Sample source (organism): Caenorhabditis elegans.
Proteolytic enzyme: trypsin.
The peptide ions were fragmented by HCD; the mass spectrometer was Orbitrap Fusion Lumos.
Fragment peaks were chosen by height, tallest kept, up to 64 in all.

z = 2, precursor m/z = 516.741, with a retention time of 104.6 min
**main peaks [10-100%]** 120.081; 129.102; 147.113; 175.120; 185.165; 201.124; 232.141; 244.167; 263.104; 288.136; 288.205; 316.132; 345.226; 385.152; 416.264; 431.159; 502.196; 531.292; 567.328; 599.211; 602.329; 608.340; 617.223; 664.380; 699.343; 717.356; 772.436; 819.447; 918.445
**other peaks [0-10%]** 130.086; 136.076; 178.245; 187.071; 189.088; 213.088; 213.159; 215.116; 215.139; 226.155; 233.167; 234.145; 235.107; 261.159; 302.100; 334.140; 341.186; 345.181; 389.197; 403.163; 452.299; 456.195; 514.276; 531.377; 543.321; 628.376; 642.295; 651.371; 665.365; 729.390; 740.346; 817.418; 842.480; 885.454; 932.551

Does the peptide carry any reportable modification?
Yes, list cyclisation to pyroglutamate on the N-terminus.

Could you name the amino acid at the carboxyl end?
R = arginine.

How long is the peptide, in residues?
Its length is 10 residues.

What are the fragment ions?
175.120 (y1); 232.141 (y2); 345.226 (y3); 416.264 (y4); 531.292 (y5); 602.329 (y6); 717.356 (y7); 316.132 (b3); 431.159 (b4); 502.196 (b5); 617.223 (b6); 215.116 (y2-17); 699.343 (y7-18); 599.211 (b6-18); 288.136 (a3); 403.163 (a4); 187.071 (internal DA); 235.107 (internal FD-28); 263.104 (internal FD); 302.100 (internal DAD); 334.140 (internal FDA); 120.081 (imm(F))

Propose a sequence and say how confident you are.
(-17.03)-QGFDADAIGR
Confidence: secure, 99%

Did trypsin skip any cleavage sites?
None.

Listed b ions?
b3, b4, b5 and b6.

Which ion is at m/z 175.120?
The peak at m/z 175.120 belongs to y1, i.e. the last residue (R), charge 1+.

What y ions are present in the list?
y1, y2, y3, y4, y5, y6 and y7.